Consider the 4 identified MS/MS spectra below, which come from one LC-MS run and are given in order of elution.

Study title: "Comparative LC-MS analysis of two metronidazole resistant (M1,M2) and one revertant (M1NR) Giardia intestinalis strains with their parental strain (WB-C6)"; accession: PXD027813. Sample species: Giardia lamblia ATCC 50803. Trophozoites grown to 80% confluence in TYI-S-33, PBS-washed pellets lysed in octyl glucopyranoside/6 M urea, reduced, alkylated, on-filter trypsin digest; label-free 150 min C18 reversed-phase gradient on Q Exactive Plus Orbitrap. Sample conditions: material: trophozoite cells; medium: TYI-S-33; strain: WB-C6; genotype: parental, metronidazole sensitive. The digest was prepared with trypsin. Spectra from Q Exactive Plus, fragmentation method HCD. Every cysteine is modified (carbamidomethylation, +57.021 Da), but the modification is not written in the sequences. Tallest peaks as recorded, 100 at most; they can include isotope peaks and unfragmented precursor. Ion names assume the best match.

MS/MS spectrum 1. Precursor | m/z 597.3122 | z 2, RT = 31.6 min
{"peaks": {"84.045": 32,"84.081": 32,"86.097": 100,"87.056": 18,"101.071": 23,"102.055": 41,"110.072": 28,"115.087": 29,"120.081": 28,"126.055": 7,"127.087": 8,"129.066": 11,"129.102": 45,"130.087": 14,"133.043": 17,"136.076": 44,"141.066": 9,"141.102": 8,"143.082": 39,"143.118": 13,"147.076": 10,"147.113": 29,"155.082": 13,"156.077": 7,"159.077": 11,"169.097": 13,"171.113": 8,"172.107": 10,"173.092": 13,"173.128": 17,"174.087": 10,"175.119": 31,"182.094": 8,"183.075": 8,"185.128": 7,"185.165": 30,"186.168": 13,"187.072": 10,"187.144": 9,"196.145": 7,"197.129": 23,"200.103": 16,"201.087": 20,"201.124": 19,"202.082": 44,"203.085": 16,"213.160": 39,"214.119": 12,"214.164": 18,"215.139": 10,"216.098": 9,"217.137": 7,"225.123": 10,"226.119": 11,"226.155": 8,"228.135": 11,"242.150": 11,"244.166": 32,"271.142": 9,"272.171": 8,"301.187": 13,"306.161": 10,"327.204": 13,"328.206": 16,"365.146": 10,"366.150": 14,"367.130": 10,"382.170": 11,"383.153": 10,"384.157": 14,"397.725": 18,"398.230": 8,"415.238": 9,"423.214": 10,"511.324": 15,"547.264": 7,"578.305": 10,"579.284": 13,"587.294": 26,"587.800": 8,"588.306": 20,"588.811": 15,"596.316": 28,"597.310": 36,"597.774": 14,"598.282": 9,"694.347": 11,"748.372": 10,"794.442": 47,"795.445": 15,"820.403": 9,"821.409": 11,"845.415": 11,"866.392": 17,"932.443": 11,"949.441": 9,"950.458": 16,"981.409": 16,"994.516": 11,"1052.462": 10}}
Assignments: 147.113 is y1 | 244.166 is y2 | 511.324 is y5 | 794.442 is y8 | 397.725 is y8^2 | 994.516 is y10 | 200.103 is b2 | 271.142 is b3 | 950.458 is b10 | 129.102 is y1-H2O | 130.087 is y1-NH3 | 226.155 is y2-H2O | 182.094 is b2-H2O | 183.075 is b2-NH3 | 382.170 is b4-H2O | 383.153 is b4-NH3 | 932.443 is b10-H2O | 101.071 is a1 | 172.107 is a2 | 588.306 is prec-H2O^2 | 597.310 is prec^2 | 84.045 is E-H2O immonium | 84.081 is K-NH3 immonium | 86.097 is L/I immonium | 102.055 is E immonium | 398.230 is y8^2 13C | 588.811 is prec-H2O^2 13C | 795.445 is y8 13C
Ranked matches:
1) QAAEPADGPLPK (almost certain)

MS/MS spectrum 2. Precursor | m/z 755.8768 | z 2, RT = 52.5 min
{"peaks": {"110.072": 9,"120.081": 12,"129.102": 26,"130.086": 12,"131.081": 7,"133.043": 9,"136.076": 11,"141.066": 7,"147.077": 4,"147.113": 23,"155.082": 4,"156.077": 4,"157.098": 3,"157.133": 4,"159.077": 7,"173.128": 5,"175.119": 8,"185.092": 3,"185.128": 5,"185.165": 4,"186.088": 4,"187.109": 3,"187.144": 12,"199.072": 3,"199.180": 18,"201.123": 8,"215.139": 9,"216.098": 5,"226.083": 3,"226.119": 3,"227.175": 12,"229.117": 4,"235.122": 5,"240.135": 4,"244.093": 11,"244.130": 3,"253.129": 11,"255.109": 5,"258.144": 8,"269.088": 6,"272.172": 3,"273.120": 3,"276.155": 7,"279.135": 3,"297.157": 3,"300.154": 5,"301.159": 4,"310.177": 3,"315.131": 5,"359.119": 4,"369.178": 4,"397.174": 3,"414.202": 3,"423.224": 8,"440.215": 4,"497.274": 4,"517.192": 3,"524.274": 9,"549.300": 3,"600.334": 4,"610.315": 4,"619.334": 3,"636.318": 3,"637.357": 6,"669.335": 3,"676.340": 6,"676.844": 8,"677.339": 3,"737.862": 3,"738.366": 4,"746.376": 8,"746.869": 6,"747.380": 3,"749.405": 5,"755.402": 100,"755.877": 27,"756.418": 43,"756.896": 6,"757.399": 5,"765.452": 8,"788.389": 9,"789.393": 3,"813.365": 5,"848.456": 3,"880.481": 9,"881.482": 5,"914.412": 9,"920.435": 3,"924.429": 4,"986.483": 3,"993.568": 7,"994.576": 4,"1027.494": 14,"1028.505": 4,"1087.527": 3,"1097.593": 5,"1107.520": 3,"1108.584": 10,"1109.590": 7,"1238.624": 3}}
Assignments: 147.113 is y1 | 276.155 is y2 | 423.224 is y3 | 524.274 is y4 | 637.357 is y5 | 765.452 is y6 | 880.481 is y7 | 993.568 is y8 | 1108.584 is y9 | 676.340 is y11^2 | 159.077 is b2 | 273.120 is b3 | 517.192 is b5 | 986.483 is b9 | 1087.527 is b10 | 129.102 is y1-H2O | 130.086 is y1-NH3 | 258.144 is y2-H2O | 610.315 is y10-H2O^2 | 141.066 is b2-H2O | 255.109 is b3-H2O | 131.081 is a2 | 746.376 is prec-H2O^2 | 359.119 is int NED | 120.081 is F immonium | 676.844 is y11^2 13C | 677.339 is y11^2 13C2 | 881.482 is y7 13C | 994.576 is y8 13C | 1109.590 is y9 13C
Ranked matches:
1) GTNEDIDKLTFEK via the M+1 peak (almost certain)

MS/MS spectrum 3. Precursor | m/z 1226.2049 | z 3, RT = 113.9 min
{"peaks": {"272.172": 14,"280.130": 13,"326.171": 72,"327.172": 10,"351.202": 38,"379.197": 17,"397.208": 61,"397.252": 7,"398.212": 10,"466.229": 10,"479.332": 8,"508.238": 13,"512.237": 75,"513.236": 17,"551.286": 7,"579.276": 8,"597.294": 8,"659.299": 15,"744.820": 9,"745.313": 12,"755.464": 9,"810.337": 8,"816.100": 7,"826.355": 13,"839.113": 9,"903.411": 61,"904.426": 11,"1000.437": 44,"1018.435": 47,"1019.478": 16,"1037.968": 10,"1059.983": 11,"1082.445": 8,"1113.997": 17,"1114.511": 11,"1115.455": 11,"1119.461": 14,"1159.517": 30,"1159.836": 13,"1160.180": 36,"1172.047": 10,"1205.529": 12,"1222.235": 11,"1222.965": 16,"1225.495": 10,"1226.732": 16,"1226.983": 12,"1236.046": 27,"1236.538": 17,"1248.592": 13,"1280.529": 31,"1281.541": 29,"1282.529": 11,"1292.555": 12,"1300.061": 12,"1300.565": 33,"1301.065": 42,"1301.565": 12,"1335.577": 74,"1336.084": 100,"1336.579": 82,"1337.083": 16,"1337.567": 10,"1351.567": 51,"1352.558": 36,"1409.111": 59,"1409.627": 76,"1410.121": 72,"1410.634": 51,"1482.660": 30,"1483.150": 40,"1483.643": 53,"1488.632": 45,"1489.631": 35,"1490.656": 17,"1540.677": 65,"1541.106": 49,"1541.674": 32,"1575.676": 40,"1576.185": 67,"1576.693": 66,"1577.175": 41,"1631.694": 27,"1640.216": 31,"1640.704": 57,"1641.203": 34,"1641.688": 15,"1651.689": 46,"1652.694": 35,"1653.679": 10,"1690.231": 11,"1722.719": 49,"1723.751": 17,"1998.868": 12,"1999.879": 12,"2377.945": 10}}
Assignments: 272.172 is y2 | 903.411 is y8 | 1018.435 is y9 | 1280.529 is y11 | 1351.567 is y12 | 1488.632 is y13 | 744.820 is y13^2 | 1651.689 is y14 | 826.355 is y14^2 | 1722.719 is y15 | 1998.868 is y17 | 1113.997 is y19^2 | 1300.061 is y22^2 | 1409.111 is y24^2 | 1482.660 is y25^2 | 1575.676 is y27^2 | 1640.216 is y28^2 | 397.208 is b4 | 597.294 is b6 | 1335.577 is b12 | 1000.437 is y9-H2O | 1115.455 is y10-H2O | 1631.694 is y28-NH3^2 | 280.130 is b3-H2O | 379.197 is b4-H2O | 508.238 is b5-H2O | 579.276 is b6-H2O | 326.171 is int PVE | 512.237 is int PVEAD | 659.299 is int PVEADF | 327.172 is int PVE 13C | 398.212 is b4 13C | 513.236 is int PVEAD 13C | 1281.541 is y11 13C | 1300.565 is y22^2 13C | 1301.065 is y22^2 13C2 | 1301.565 is y22^2 13C3 | 1336.579 is b12 13C | 1483.150 is y25^2 13C | 1483.643 is y25^2 13C2 | 1489.631 is y13 13C | 1576.185 is y27^2 13C | 1576.693 is y27^2 13C2 | 1640.704 is y28^2 13C | 1641.203 is y28^2 13C2 | 1652.694 is y14 13C | 1999.879 is y17 13C
Ranked matches:
1) EAPVEADFFAEENLDYLAYHAFDDQCTGANPR via the M+1 peak (almost certain)

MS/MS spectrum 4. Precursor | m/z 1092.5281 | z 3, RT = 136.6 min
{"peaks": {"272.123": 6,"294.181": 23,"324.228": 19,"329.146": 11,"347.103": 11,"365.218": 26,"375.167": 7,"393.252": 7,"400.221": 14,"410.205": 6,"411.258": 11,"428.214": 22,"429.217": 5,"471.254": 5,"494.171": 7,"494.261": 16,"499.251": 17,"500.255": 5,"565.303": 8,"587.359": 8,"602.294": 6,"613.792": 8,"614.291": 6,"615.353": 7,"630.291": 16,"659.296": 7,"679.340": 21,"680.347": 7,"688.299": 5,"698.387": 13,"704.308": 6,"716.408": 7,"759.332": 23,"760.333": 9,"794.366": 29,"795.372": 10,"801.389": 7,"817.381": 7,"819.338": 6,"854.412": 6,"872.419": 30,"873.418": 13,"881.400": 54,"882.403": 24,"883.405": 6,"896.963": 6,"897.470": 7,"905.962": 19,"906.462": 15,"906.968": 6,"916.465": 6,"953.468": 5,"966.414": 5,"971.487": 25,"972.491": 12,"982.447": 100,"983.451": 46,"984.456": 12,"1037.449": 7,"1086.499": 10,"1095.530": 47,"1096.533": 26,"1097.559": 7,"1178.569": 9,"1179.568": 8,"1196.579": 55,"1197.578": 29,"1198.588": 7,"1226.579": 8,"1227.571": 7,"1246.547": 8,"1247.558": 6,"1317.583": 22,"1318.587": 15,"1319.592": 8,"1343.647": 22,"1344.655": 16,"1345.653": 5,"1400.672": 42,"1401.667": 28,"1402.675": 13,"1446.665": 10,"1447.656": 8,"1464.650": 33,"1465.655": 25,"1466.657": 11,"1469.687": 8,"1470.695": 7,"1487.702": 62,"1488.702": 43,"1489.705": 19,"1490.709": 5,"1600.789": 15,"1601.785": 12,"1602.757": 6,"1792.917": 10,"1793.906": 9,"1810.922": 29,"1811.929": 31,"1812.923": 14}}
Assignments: 294.181 is y2 | 365.218 is y3 | 494.261 is y4 | 565.303 is y5 | 679.340 is y6 | 794.366 is y7 | 881.400 is y8 | 982.447 is y9 | 1095.530 is y10 | 1196.579 is y11 | 1343.647 is y12 | 1400.672 is y13 | 1487.702 is y14 | 1600.789 is y15 | 1810.922 is y17 | 905.962 is y17^2 | 272.123 is b3 | 329.146 is b4 | 428.214 is b5 | 499.251 is b6 | 630.291 is b7 | 759.332 is b8 | 872.419 is b9 | 971.487 is b10 | 1246.547 is b12 | 1317.583 is b13 | 1464.650 is b14 | 1178.569 is y11-H2O | 1469.687 is y14-H2O | 1792.917 is y17-H2O | 896.963 is y17-H2O^2 | 410.205 is b5-H2O | 854.412 is b9-H2O | 953.468 is b10-H2O | 400.221 is a5 | 471.254 is a6 | 602.294 is a7 | 324.228 is int PLL | 347.103 is int DCA | 411.258 is int PLLS | 494.171 is int DCAF | 615.353 is int PLLSGF | 429.217 is b5 13C | 500.255 is b6 13C | 680.347 is y6 13C | 760.333 is b8 13C | 795.372 is y7 13C | 873.418 is b9 13C | 882.403 is y8 13C | 883.405 is y8 13C2 | 897.470 is y17-H2O^2 13C | 906.462 is y17^2 13C | 906.968 is y17^2 13C2 | 972.491 is b10 13C | 983.451 is y9 13C | 984.456 is y9 13C2 | 1096.533 is y10 13C | 1179.568 is y11-H2O 13C | 1197.578 is y11 13C | 1198.588 is y11 13C2 | 1247.558 is b12 13C | 1318.587 is b13 13C | 1319.592 is b13 13C2 | 1344.655 is y12 13C | 1345.653 is y12 13C2 | 1401.667 is y13 13C | 1402.675 is y13 13C2 | 1465.655 is b14 13C | 1466.657 is b14 13C2 | 1470.695 is y14-H2O 13C | 1488.702 is y14 13C | 1489.705 is y14 13C2 | 1490.709 is y14 13C3 | 1601.785 is y15 13C | 1793.906 is y17-H2O 13C | 1811.929 is y17 13C | 1812.923 is y17 13C2
Ranked matches:
1) AAEGVAMELVDCAFPLLSGFTLTSDNAEAFK via the M+1 peak (almost certain)